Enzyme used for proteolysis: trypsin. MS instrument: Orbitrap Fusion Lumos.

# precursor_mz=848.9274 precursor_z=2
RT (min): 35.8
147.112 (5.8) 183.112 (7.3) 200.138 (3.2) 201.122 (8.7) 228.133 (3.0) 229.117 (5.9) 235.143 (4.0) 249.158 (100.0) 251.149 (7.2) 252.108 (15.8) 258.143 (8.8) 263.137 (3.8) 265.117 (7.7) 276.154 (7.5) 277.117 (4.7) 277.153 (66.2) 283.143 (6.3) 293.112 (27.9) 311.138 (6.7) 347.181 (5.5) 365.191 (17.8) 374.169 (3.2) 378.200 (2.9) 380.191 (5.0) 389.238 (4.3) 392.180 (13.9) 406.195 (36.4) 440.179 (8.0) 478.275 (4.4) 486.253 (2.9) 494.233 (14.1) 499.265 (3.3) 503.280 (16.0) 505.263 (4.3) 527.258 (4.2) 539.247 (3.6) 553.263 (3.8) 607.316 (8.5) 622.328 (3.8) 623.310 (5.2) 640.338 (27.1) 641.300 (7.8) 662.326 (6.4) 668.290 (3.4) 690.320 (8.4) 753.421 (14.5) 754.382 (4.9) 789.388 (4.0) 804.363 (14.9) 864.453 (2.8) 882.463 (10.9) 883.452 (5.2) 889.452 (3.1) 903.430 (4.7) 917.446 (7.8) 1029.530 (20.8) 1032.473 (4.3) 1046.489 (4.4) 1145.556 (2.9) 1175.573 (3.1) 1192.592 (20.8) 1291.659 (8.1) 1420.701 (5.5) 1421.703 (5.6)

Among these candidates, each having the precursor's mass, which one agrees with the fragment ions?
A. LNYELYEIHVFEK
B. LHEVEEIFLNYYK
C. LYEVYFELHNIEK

LYEVYFELHNIEK (C).

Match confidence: very high
Peak assignments: 147.112 -> y1, 200.138 -> internal NI-28, 201.122 -> internal EV-28, 228.133 -> internal NI, 229.117 -> internal EV, 235.143 -> internal VY-28, 249.158 -> a2, 251.149 -> internal LH, 252.108 -> internal HN, 258.143 -> y2-18, 263.137 -> internal VY, 265.117 -> internal YE-28, 276.154 -> y2, 277.117 -> internal FE, 277.153 -> b2, 283.143 -> internal YF-28, 293.112 -> internal YE, 311.138 -> internal YF, 365.191 -> internal LHN, 374.169 -> internal YEV-18, 378.200 -> a3, 380.191 -> internal ELH, 389.238 -> y3, 392.180 -> internal YEV, 406.195 -> b3, 440.179 -> internal YFE, 478.275 -> internal LHNI, 486.253 -> y4-17, 494.233 -> internal ELHN, 503.280 -> y4, 505.263 -> b4, 527.258 -> internal FELH, 539.247 -> internal EVYF, 553.263 -> internal YFEL, 622.328 -> y5-18, 623.310 -> y5-17, 640.338 -> y5, 753.421 -> y6, 864.453 -> y7-18, 882.463 -> y7, 1029.530 -> y8, 1175.573 -> y9-17, 1192.592 -> y9, 1291.659 -> y10, 1420.701 -> y11, 1421.703 -> b11